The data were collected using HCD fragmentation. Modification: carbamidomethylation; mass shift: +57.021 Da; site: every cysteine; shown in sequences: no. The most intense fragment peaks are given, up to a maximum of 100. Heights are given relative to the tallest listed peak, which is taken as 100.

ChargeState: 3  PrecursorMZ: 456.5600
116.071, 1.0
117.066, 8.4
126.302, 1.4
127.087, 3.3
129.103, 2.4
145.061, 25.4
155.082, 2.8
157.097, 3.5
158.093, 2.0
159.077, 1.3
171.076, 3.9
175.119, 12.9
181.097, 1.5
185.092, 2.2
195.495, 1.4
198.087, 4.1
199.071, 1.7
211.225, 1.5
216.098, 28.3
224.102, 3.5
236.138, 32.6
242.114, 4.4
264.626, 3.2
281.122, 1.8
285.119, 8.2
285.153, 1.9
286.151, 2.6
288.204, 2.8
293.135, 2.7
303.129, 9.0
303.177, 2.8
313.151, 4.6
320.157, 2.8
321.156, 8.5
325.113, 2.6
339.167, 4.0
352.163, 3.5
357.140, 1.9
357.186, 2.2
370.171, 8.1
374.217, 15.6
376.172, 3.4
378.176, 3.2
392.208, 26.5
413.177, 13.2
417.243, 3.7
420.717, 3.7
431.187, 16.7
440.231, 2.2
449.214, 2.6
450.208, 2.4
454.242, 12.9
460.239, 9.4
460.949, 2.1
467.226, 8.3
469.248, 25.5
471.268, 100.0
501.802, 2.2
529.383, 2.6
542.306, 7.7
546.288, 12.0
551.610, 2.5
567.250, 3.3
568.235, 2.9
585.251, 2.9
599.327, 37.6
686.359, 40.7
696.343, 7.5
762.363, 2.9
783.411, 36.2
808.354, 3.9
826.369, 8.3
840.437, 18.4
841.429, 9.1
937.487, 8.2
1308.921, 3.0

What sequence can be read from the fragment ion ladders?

The neutral mass of the precursor (m/z 456.5600, 3+) is 1366.658 Da.

Series: y; read from: C-terminus; start: water plus a proton (19.018):
y1 175.119: +156.101 = R
y2 303.177: +128.058 = Q
y3 374.217: +71.040 = A
y4 471.268: +97.051 = P
y5 542.306: +71.038 = A
y6 599.327: +57.021 = G
y7 686.359: +87.032 = S
y8 783.411: +97.052 = P
y9 840.437: +57.026 = G
y10 937.487: +97.050 = P
Step from the last y ion to MH+: 430.18 = an open gap

b ladder (N-terminus first), start = proton (1.007):
b2 145.061: +144.054 = a gap that may be G + S (this step gives no order)
b3 216.098: +71.037 = A
b4 303.129: +87.031 = S
b5 431.187: +128.058 = Q
b 826.369: +395.182 = an open gap

That gives [gap 144.054]ASQPGPSGAPAQR; these steps do not settle the rest.

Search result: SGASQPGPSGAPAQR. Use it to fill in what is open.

144.054 = SG (calculated 144.053)
Whole peptide: calculated 1366.659 Da, measured 1366.658.

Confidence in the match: 99%
Peaks accounted for: 117.07 = a2 | 127.09 = internal-PG-CO | 145.06 = b2 | 155.08 = internal-PG | 157.10 = internal-PS-CO | 158.09 = y1-NH3 | 159.08 = internal-AS | 175.12 = y1 | 185.09 = internal-PS | 198.09 = b3-H2O | 216.10 = b3 | 224.10 = internal-GPS-H2O | 236.14 = y4 2+ | 242.11 = internal-GPS | 285.12 = b4-H2O | 286.15 = y2-NH3 | 303.13 = b4 | 303.18 = y2 | 313.15 = internal-SQP | 339.17 = internal-PGPS | 357.19 = y3-NH3 | 370.17 = internal-SQPG | 374.22 = y3 | 392.21 = y8 2+ | 413.18 = b5-H2O | 420.72 = y9 2+ | 431.19 = b5 | 454.24 = y4-NH3 | 460.24 = y10-H2O 2+ | 467.23 = internal-PGPSGA | 469.25 = y10 2+ | 471.27 = y4 | 542.31 = y5 | 567.25 = b7-H2O | 568.24 = b7-NH3 | 599.33 = y6 | 686.36 = y7 | 783.41 = y8 | 808.35 = b10-H2O | 826.37 = b10 | 840.44 = y9 | 937.49 = y10